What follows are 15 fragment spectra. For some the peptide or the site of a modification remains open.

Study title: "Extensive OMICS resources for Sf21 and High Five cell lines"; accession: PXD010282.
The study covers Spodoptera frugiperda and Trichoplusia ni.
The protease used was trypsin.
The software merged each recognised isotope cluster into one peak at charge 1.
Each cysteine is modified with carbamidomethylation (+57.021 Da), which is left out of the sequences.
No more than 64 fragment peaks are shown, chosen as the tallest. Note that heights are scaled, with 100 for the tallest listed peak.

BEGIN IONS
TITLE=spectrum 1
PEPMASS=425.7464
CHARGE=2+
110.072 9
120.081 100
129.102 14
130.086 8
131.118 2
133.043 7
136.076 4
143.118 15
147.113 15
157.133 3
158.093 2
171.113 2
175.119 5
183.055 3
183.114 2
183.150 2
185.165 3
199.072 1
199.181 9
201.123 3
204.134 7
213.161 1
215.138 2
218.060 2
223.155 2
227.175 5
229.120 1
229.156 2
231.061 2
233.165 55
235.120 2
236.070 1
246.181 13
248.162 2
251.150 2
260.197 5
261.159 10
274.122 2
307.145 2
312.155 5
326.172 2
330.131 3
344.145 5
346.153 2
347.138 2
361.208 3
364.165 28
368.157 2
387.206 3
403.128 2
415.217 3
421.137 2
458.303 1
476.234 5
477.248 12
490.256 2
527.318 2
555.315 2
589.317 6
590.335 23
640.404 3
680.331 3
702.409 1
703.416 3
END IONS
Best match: FILLCGK
Est. probability: 95%
Interpreted peaks: 120.081 = immonium F | 129.102 = y1-18 | 130.086 = y1-17 | 133.043 = immonium C(cam) | 147.113 = y1 | 199.181 = int. IL-28 | 204.134 = y2 | 218.060 = int. CG | 227.175 = int. IL | 233.165 = a2 | 261.159 = b2 | 274.122 = int. LC | 346.153 = y3-18 | 347.138 = y3-17 | 364.165 = y3 | 387.206 = int. LLC | 477.248 = y4 | 590.335 = y5 | 703.416 = y6

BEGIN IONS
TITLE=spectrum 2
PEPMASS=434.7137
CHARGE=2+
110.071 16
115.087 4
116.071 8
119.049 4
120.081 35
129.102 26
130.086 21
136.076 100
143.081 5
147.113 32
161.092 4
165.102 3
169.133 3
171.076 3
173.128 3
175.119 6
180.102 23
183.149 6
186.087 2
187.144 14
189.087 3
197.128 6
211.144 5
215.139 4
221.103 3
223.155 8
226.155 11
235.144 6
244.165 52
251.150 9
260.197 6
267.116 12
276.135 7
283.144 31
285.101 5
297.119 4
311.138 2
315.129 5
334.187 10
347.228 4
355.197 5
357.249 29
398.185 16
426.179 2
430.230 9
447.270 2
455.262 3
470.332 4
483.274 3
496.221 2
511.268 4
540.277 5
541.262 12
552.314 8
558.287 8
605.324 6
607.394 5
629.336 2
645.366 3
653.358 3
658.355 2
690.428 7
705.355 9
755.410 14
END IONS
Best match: YFQGEPK
Est. probability: 95%
Interpreted peaks: 120.081 = immonium F | 129.102 = y1-18 | 130.086 = y1-17 | 136.076 = immonium Y | 147.113 = y1 | 186.087 = int. QG | 226.155 = y2-18 | 244.165 = y2 | 276.135 = int. FQ | 283.144 = a2 | 297.119 = int. QGE-18 | 311.138 = b2 | 315.129 = int. QGE | 355.197 = y3-18 | 430.230 = y4 | 496.221 = b4 | 540.277 = y5-18 | 541.262 = y5-17 | 558.287 = y5 | 705.355 = y6

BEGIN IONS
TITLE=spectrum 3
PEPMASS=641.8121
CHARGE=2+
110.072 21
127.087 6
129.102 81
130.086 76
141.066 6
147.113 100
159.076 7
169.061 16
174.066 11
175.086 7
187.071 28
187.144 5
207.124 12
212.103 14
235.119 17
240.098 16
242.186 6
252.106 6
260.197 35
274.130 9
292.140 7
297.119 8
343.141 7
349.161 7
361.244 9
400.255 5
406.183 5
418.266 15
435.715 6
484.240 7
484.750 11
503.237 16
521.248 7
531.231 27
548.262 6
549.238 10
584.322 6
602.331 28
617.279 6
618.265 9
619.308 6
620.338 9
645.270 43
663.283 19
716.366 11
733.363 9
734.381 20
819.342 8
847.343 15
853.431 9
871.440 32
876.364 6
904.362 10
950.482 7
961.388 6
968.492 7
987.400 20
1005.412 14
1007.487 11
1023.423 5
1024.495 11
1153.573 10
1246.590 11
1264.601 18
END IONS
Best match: FTPYYM(ox)GFIK
Est. probability: 45%
Interpreted peaks: 129.102 = y1-18 | 130.086 = y1-17 | 147.113 = y1 | 242.186 = y2-18 | 260.197 = y2 | 819.342 = b6 | 876.364 = b7 | 1005.412 = b8-18 | 1023.423 = b8

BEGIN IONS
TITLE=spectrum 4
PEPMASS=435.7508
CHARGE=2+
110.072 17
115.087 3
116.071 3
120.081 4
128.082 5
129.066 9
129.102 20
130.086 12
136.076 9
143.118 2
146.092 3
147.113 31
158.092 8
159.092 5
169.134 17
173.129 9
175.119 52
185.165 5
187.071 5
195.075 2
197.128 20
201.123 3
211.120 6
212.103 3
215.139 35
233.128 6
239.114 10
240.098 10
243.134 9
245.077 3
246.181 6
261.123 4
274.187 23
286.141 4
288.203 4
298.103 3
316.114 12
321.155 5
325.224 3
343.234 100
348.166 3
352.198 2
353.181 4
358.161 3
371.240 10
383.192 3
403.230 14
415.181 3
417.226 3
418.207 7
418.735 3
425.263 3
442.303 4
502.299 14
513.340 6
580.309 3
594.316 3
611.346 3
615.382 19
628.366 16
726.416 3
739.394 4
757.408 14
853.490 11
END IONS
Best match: IEDAVPVK
Est. probability: 99%
Interpreted peaks: 129.102 = y1-18 | 130.086 = y1-17 | 147.113 = y1 | 215.139 = a2 | 243.134 = b2 | 246.181 = y2 | 286.141 = int. DAV | 298.103 = int. EDA-18 | 316.114 = int. EDA | 325.224 = y3-18 | 343.234 = y3 | 358.161 = b3 | 383.192 = int. DAVP | 415.181 = int. EDAV | 442.303 = y4 | 513.340 = y5 | 611.346 = y6-17 | 628.366 = y6 | 739.394 = y7-18 | 757.408 = y7

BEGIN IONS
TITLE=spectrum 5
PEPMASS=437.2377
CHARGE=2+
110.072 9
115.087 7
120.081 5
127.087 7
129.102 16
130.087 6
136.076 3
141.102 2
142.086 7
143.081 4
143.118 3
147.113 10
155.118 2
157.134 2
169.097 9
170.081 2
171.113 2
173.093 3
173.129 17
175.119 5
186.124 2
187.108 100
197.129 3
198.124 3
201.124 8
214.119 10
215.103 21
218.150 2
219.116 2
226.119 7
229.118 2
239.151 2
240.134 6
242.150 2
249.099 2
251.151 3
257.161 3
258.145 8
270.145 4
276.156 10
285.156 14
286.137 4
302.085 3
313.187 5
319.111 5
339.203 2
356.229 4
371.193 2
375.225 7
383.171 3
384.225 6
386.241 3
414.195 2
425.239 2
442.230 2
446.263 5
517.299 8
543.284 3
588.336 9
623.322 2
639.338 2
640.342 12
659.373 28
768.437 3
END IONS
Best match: DVAAAAVEK
Est. probability: 99%
Interpreted peaks: 115.087 = int. AA-28 | 129.102 = y1-18 | 130.087 = y1-17 | 143.081 = int. AA | 143.118 = int. VA-28 | 147.113 = y1 | 171.113 = int. VA | 187.108 = a2 | 201.124 = int. VE-28 | 214.119 = int. AAA | 215.103 = b2 | 229.118 = int. VE | 242.150 = int. VAA | 258.145 = a3 | 276.156 = y2 | 285.156 = int. AAAA | 286.137 = b3 | 313.187 = int. VAAA | 371.193 = int. AAVE | 375.225 = y3 | 446.263 = y4 | 517.299 = y5 | 588.336 = y6 | 659.373 = y7

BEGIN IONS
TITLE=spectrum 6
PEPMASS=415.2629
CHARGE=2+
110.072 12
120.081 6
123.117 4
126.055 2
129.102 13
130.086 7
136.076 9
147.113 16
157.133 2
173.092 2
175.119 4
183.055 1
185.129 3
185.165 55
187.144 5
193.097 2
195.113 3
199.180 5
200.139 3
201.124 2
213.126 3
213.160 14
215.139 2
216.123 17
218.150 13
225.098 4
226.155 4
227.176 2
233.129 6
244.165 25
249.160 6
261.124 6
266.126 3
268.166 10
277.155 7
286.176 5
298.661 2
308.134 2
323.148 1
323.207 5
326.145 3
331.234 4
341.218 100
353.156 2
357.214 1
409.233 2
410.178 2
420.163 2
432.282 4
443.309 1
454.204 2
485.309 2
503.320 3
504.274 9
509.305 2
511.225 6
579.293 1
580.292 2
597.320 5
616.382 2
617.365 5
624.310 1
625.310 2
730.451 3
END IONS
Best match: VIIYPPK
Est. probability: 95%
Interpreted peaks: 129.102 = y1-18 | 130.086 = y1-17 | 136.076 = immonium Y | 147.113 = y1 | 185.165 = a2 | 195.113 = int. PP | 199.180 = int. II-28 | 213.160 = b2 | 226.155 = y2-18 | 227.176 = int. II | 233.129 = int. YP-28 | 244.165 = y2 | 249.160 = int. IY-28 | 261.124 = int. YP | 277.155 = int. IY | 323.207 = y3-18 | 341.218 = y3 | 357.214 = y6-17^2+ | 617.365 = y5 | 730.451 = y6

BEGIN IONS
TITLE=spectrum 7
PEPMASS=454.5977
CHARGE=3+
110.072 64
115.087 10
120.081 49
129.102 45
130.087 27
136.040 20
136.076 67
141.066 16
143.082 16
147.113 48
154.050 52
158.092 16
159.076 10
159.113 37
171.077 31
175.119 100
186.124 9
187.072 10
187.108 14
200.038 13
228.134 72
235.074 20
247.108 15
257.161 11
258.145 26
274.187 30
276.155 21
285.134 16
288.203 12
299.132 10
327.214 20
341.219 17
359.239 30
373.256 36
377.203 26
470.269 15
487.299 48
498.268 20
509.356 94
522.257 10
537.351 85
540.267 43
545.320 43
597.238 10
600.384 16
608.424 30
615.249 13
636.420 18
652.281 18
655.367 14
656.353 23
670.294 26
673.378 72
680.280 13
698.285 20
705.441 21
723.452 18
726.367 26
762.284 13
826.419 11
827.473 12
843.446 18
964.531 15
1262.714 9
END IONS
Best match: QVLGVNIQVYTK
Est. probability: 25%
Next best: RTHYGVKFVVR (confidence 5%)
Interpreted peaks for the leading candidate: 129.102 = y1-18 | 130.087 = y1-17 | 136.076 = immonium Y | 147.113 = y1 | 228.134 = b2 | 341.219 = b3 | 964.531 = y8

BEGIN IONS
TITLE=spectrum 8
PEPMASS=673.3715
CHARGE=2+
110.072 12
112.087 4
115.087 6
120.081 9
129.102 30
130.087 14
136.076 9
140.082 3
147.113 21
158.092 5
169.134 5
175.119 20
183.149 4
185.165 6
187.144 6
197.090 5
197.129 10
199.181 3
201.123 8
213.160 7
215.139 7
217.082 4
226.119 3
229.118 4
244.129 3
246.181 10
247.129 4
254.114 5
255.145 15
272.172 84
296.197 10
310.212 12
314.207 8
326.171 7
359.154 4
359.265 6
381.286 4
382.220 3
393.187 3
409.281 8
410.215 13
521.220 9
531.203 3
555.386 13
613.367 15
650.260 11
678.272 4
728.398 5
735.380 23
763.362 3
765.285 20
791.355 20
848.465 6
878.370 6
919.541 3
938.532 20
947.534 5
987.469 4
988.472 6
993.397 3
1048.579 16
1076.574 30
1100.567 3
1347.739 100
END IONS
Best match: no peptide assigned

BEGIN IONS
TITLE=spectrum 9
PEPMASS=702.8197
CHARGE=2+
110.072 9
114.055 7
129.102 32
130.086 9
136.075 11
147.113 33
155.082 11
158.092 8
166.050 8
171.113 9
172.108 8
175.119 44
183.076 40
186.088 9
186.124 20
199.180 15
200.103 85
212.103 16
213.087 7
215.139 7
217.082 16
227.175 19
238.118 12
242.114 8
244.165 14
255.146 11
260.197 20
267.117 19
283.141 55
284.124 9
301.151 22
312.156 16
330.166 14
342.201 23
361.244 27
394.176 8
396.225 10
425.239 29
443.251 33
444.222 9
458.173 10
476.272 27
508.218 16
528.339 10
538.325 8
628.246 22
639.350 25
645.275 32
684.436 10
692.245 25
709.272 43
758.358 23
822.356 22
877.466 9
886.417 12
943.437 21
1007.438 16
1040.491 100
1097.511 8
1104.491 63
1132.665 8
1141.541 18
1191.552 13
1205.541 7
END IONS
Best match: unassigned

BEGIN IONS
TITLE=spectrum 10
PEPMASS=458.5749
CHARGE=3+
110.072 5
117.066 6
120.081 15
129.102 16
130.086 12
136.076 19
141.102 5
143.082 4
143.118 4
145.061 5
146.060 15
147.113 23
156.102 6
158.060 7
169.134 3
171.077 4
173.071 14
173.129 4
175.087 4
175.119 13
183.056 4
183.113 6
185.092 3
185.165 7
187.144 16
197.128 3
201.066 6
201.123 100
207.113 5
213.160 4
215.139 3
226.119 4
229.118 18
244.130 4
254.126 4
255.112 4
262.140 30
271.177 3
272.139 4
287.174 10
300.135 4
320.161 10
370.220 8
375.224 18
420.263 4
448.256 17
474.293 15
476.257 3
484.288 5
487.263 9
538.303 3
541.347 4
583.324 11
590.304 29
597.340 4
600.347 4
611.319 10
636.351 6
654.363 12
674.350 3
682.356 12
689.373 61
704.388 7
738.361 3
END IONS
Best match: SINEIIDDVLDK
Est. probability: 60%
Interpreted peaks: 129.102 = y1-18 | 130.086 = y1-17 | 147.113 = y1 | 173.129 = a2 | 183.113 = b2-18 | 201.123 = b2 | 244.130 = y2-18 | 262.140 = y2 | 287.174 = a3 | 375.224 = y3 | 474.293 = y4

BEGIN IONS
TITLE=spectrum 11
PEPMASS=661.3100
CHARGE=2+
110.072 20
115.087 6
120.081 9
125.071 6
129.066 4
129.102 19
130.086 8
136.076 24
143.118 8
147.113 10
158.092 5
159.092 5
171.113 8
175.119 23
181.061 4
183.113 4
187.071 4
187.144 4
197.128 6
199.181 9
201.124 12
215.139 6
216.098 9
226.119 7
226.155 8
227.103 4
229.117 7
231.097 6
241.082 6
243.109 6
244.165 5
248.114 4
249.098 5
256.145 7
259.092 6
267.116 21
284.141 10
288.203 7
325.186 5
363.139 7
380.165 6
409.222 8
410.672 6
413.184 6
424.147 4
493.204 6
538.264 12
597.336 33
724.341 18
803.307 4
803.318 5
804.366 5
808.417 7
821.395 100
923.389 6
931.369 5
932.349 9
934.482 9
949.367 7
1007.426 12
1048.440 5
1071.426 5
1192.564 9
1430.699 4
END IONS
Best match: no peptide assigned

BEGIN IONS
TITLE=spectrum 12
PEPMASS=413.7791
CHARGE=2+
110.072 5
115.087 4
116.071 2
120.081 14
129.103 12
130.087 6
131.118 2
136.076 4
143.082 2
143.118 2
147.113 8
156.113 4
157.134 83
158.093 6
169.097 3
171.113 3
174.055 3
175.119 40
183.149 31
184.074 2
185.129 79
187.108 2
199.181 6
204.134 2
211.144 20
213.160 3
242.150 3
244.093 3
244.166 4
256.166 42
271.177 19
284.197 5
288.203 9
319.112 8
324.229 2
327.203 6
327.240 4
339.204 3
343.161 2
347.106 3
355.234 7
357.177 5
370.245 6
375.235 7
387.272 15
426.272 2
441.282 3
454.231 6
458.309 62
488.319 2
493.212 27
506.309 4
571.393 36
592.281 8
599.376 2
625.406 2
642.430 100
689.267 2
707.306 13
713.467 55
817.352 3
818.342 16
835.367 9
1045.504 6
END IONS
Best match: LAALAVLR
Est. probability: 90%
Next best: LAALAVIR (confidence 5%)
Interpreted peaks for the leading candidate: 115.087 = int. AA-28 | 143.082 = int. AA | 143.118 = int. AV-28 | 157.134 = a2 | 158.093 = y1-17 | 171.113 = int. AV | 175.119 = y1 | 185.129 = b2 | 213.160 = int. VL | 256.166 = b3 | 271.177 = y2-17 | 284.197 = int. LAV | 288.203 = y2 | 327.203 = int. AALA | 355.234 = int. ALAV | 370.245 = y3-17 | 387.272 = y3 | 441.282 = y4-17 | 458.309 = y4 | 571.393 = y5 | 625.406 = y6-17 | 642.430 = y6 | 713.467 = y7

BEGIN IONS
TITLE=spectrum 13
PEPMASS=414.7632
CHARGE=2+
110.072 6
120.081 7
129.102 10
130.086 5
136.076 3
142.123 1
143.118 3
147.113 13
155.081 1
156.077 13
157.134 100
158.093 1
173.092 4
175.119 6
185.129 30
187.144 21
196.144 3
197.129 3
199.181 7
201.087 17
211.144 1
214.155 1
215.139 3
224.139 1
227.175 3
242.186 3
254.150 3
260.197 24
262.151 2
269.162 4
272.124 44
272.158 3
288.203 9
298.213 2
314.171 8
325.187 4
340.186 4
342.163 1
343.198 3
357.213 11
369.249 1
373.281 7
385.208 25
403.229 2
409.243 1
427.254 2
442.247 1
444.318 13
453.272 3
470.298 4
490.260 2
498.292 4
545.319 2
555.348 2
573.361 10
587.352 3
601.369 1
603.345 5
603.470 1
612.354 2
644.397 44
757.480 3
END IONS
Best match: ALAEALLK
Est. probability: 98%
Interpreted peaks: 129.102 = y1-18 | 130.086 = y1-17 | 147.113 = y1 | 157.134 = a2 | 173.092 = int. AE-28 | 185.129 = b2 | 199.181 = int. LL-28 | 201.087 = int. AE | 227.175 = int. LL | 242.186 = y2-18 | 260.197 = y2 | 272.124 = int. AEA | 298.213 = int. ALL | 314.171 = int. LAE | 357.213 = a4 | 373.281 = y3 | 385.208 = b4 | 427.254 = int. EALL | 444.318 = y4 | 555.348 = y5-18 | 573.361 = y5 | 644.397 = y6 | 757.480 = y7

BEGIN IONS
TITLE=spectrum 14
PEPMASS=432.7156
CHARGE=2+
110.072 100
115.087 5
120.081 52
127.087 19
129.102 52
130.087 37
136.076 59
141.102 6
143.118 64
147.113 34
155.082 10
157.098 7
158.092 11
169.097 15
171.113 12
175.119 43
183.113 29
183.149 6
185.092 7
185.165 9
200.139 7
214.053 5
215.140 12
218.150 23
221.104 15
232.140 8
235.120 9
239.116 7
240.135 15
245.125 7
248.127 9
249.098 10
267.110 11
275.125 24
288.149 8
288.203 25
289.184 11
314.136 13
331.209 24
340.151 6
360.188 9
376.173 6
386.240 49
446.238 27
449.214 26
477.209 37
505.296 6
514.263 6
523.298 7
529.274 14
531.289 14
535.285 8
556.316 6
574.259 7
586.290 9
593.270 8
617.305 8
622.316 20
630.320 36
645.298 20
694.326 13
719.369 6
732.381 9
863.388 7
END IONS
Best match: GITM(ox)DVGR
Est. probability: 95%
Interpreted peaks: 143.118 = a2 | 158.092 = y1-17 | 171.113 = b2 | 175.119 = y1 | 232.140 = y2 | 331.209 = y3 | 446.238 = y4 | 529.274 = y5-64 | 593.270 = y5 | 630.320 = y6-64 | 694.326 = y6

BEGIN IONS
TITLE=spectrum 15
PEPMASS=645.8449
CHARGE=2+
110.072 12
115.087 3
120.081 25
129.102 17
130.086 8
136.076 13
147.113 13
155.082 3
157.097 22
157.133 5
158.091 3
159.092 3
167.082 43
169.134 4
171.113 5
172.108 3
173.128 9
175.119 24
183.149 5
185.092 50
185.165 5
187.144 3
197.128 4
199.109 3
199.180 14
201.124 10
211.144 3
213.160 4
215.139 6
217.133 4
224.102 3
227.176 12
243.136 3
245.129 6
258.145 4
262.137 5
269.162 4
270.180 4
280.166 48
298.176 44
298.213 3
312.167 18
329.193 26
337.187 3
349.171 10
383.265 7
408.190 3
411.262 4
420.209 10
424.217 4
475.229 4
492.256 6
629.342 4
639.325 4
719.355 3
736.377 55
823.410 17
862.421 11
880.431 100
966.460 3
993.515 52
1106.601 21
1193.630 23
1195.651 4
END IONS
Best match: no confident match